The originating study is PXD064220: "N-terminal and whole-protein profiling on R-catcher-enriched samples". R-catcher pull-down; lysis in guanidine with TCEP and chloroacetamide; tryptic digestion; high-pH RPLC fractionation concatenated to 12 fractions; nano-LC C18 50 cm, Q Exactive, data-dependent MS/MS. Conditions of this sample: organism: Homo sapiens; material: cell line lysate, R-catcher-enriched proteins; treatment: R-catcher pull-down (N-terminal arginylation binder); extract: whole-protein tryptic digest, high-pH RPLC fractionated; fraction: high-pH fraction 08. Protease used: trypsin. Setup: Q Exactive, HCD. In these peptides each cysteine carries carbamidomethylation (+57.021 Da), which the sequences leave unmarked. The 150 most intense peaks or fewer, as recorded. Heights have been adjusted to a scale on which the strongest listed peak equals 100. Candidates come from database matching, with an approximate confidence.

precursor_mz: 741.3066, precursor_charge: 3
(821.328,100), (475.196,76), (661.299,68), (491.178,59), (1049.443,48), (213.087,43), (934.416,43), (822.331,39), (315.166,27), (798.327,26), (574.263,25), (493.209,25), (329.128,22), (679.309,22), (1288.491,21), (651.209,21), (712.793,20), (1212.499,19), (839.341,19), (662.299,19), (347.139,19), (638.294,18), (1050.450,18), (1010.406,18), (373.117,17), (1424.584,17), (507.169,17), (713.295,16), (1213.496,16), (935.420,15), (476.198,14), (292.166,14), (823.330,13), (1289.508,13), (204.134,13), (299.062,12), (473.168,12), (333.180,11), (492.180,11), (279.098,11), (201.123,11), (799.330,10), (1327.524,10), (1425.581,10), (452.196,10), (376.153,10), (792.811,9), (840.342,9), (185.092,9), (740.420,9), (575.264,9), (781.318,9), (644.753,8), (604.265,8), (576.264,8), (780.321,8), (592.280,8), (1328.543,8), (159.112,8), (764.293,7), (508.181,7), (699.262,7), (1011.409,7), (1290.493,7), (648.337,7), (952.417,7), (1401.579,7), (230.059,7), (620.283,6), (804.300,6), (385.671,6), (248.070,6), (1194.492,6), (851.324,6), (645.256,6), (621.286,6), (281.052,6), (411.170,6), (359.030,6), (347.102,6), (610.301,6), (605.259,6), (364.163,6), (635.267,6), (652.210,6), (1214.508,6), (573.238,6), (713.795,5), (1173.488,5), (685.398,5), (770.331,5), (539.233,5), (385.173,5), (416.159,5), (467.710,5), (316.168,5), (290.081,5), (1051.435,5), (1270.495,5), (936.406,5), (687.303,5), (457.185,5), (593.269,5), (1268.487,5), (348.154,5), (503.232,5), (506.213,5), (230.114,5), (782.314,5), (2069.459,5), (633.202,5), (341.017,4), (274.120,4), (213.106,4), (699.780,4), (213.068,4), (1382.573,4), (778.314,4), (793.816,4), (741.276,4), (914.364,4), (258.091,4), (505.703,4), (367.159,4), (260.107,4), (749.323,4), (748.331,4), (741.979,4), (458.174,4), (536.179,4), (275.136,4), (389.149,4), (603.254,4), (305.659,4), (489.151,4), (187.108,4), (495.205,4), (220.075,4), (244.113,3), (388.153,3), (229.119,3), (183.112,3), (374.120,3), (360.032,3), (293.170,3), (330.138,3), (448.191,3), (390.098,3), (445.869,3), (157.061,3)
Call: unknown
Precursor neutral mass: 2220.898 Da